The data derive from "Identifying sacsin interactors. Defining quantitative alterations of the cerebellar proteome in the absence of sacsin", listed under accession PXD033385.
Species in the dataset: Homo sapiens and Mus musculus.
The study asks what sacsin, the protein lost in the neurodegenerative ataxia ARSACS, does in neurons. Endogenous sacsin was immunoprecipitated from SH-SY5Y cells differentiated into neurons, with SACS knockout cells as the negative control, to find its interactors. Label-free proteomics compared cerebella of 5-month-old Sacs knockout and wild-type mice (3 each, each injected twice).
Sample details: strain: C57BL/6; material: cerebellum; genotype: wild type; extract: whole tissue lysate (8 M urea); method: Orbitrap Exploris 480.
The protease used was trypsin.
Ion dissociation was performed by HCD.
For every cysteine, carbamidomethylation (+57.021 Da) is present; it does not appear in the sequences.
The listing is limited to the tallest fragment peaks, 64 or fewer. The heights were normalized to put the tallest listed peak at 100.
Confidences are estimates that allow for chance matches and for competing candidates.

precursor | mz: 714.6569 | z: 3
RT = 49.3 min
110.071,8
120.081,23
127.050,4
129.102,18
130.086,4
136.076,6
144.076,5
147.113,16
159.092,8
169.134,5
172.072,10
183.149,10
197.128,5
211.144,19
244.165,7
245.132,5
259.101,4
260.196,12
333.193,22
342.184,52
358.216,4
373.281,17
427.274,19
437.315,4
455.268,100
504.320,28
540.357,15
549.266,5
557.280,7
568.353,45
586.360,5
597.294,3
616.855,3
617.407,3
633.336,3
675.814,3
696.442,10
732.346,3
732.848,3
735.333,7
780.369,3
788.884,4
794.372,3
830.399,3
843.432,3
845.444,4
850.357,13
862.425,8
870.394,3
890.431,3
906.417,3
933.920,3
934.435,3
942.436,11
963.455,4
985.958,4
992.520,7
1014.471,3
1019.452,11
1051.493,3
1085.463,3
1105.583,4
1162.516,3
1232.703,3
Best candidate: NGSCFLRTDQLDGETDWK
Estimated probability: 99%
Elemental formula: C90H136N26O33S
Mass error: +0.2 ppm
Intensity explained: 28%
Fragment assignments: imm(F) 120.081, y2 333.193, y1-H2O 129.102, y1 147.113, y7 850.357, y15^2 942.436, b2 172.072, y14^2 862.425, imm(W) 159.092, y6 735.333, y4 549.266, a2 144.076, y1-NH3 130.086, y16^2 985.958, y8 963.455, y13^2 788.884, b3 259.101, y12^2 13C 732.848, y15-NH3^2 933.920, y12^2 732.346, y17^2 1014.471, b10-NH3 1162.516, y13-NH3^2 780.369